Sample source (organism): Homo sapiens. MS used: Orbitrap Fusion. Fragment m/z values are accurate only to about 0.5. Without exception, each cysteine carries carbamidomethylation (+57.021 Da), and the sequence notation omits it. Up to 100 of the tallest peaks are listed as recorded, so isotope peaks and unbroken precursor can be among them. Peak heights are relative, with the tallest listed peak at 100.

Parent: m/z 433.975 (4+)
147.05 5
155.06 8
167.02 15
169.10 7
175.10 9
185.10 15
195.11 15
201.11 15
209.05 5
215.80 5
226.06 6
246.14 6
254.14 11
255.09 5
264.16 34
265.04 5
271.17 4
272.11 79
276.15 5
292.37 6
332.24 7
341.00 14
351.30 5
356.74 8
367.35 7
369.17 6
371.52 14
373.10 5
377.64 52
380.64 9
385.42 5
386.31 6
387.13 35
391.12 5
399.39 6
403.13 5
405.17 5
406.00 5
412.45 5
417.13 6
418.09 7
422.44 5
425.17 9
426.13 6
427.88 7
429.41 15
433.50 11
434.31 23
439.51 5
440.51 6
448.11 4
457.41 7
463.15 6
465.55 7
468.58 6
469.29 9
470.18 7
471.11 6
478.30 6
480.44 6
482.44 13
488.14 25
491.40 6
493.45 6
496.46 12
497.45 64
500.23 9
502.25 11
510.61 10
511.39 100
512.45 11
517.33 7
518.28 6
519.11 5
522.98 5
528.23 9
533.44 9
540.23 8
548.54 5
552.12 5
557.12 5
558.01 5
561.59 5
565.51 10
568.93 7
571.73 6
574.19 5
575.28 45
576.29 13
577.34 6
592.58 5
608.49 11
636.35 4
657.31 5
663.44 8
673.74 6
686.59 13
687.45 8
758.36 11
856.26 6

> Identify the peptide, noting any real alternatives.
PR[Label:13C(6)15N(4)]PPGR[Label:13C(6)15N(4)]PVSGHGMDSR[Label:13C(6)15N(4)]
Confidence in the match: 99%
Runners-up: none found

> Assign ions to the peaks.
b10^2 = 511.39, y2 = 272.11, y5 = 575.28, y3 = 387.13, b2 = 264.16, b14^3 = 488.14, y1 = 185.10, p-H2O^4 = 429.41, y5 13C = 576.29, b10-H2O^2 = 502.25, y2-H2O = 254.14, b12^2 = 608.49, y4-H2O = 500.23, y9-H2O^2 = 469.29, y3-H2O = 369.17, b2-H2O = 246.14, y8 = 856.26

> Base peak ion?
That peak, m/z 511.39, is b10^2: the first 10 residues (PRPPGRPVSG), charge 2+.

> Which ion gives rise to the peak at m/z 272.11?
What appears at m/z 272.11 is y2, namely the last 2 residues (SR), charge 1+.